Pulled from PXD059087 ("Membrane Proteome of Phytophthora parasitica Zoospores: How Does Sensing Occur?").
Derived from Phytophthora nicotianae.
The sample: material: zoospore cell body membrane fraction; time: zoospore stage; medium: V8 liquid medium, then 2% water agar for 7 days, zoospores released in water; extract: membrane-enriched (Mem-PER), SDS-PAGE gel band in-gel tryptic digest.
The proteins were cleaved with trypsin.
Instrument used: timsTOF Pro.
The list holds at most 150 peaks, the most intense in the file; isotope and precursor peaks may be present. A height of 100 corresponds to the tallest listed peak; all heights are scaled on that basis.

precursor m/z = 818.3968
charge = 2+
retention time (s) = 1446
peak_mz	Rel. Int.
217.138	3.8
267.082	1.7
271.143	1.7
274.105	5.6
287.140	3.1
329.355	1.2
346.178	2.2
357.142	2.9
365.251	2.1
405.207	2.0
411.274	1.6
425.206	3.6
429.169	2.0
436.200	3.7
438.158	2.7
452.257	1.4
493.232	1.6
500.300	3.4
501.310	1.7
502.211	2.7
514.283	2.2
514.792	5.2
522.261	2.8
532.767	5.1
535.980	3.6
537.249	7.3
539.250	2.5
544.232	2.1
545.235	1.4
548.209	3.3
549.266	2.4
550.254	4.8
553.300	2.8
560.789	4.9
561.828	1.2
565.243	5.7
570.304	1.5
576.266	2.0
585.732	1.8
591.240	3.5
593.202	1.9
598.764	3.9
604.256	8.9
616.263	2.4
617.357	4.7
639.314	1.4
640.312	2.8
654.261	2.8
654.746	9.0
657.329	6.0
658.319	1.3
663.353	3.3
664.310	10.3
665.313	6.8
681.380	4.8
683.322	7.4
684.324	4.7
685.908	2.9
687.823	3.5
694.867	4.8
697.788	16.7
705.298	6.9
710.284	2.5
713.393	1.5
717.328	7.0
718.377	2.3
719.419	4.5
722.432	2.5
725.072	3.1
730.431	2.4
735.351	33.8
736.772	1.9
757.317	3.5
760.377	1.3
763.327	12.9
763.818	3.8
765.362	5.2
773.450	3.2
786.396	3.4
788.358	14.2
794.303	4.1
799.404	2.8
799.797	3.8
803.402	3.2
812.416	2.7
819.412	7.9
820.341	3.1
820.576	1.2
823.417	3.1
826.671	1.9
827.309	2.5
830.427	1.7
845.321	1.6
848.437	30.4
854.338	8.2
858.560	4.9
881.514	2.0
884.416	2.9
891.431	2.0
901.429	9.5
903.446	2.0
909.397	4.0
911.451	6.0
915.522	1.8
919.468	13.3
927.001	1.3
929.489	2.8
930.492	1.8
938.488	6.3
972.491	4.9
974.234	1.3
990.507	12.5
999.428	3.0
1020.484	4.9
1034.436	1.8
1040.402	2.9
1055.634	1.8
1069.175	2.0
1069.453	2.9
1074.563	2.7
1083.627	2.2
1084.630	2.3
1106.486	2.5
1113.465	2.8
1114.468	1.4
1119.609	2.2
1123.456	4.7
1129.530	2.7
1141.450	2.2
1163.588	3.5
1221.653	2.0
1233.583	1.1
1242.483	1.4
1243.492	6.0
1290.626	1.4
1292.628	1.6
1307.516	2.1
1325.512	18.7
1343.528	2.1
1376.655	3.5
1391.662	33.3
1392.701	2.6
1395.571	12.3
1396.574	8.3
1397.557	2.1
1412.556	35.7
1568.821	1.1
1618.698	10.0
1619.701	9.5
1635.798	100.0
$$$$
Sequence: MITGDQAAIAVETC[Carbamidomethyl]R - high
Monoisotopic mass: 1634.7756 Da; Precursor error: +2.1 ppm; Matched intensity: 38%; Bond coverage: 10 of 14; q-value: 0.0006; Neutral mass: 1634.779 Da; Residues the ladder does not order: M1-I2, D5-Q6, T13-R15
Ion assignments:
217.14 a2
271.14 QAA internal
274.11 TGD internal
346.18 b3
436.20 y3
548.21 y4-NH3
565.24 y4
664.31 y5
665.31 y5 iso1
687.82 y13-NH3++
717.33 b7
735.35 y6
788.36 b8
830.43 y7-H2O
848.44 y7
884.42 b9-NH3
919.47 y8
972.49 b10
990.51 y9
1233.58 y11
1290.63 y12
1391.66 y13
1635.80 precursor